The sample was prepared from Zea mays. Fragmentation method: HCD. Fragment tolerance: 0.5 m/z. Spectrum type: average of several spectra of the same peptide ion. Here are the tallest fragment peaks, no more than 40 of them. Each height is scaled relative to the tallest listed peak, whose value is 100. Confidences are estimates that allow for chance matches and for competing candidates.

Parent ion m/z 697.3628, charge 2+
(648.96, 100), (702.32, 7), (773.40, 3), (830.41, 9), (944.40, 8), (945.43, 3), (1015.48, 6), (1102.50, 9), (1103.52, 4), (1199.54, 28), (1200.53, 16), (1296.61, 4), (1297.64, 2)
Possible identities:
  PPPSANGATAAAAAAR: very strong
Chemical formula: C58H96N20O20
Bonds covered: 8 of 15
Labelled peaks: y15²⁺ at 648.96, y8 at 702.32, y9 at 773.40, y10 at 830.41, y11 at 944.40, y11+i at 945.43, y12 at 1015.48, y13 at 1102.50, y13+i at 1103.52, y14 at 1199.54, y14+i at 1200.53, y15 at 1296.61, y15+i at 1297.64